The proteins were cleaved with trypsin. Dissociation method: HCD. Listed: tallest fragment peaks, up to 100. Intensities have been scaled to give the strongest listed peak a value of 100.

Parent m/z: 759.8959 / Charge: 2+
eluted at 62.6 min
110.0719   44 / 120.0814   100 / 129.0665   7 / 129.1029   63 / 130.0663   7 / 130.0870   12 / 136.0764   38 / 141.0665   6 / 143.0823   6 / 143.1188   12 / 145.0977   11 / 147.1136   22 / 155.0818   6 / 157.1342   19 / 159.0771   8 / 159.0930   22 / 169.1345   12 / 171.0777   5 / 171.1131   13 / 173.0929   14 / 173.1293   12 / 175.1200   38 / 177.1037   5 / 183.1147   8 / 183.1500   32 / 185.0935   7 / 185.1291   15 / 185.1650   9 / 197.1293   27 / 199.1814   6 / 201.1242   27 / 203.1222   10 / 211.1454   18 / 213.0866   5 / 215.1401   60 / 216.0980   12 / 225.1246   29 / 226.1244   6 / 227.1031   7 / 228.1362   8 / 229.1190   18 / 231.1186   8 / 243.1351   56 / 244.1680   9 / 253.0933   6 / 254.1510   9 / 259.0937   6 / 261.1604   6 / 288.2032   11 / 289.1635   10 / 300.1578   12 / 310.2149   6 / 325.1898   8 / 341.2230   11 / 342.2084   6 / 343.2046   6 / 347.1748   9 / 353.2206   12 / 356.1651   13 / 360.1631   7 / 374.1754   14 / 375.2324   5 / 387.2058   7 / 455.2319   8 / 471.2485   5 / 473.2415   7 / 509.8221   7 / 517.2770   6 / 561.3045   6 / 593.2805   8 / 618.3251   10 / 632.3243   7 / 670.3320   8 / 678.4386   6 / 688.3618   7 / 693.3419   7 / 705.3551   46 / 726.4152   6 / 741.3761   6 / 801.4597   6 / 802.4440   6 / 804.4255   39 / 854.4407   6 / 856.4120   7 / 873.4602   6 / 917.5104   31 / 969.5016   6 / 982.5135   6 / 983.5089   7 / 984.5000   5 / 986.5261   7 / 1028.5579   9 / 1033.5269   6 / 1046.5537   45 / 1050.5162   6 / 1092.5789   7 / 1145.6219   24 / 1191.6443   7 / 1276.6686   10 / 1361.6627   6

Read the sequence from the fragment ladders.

The precursor ion at m/z 759.8959 carries charge 2+, so its neutral mass is 1517.777 Da.

y series (read from the C-terminus; start 19.018, water plus a proton):
y1 175.1200: +156.1022 = R
y2 289.1635: +114.0435 = N
y4 517.2770: +228.1135 = tentatively D + L/I, or E + V, order unknown
y5 618.3251: +101.0481 = T
y6 705.3551: +87.0300 = S
y7 804.4255: +99.0704 = V
y8 917.5104: +113.0849 = L/I
y9 1046.5537: +129.0433 = E
y10 1145.6219: +99.0682 = V
y11 1276.6686: +131.0467 = M
From the end of the y ladder to the whole peptide (MH+): 242.12 = tentatively E + L/I, or N + Q, order unknown

b ladder (N-terminus first), start = proton (1.007):
b2 243.1351: +242.1278 = tentatively E + L/I, or K + N, order unknown
b3 374.1754: +131.0403 = M
b4 473.2415: +99.0661 = V

These steps get as far as [gap 242.1278]MVELVST[gap 228.1135]NR, leaving the gaps open. Each L may be isoleucine.

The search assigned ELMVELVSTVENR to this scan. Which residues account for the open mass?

242.1278: EL, 242.127 by calculation
228.1135: VE, 228.111 by calculation
Calculated mass 1517.776 Da; observed 1517.777 Da.

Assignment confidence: almost certain, 99%
Matched peaks: 175.1200 y1 | 289.1635 y2 | 517.2770 y4 | 618.3251 y5 | 705.3551 y6 | 804.4255 y7 | 917.5104 y8 | 1046.5537 y9 | 1145.6219 y10 | 1276.6686 y11 | 243.1351 b2 | 374.1754 b3 | 473.2415 b4 | 225.1246 b2-H2O | 356.1651 b3-H2O | 455.2319 b4-H2O | 215.1401 a2 | 360.1631 MVE internal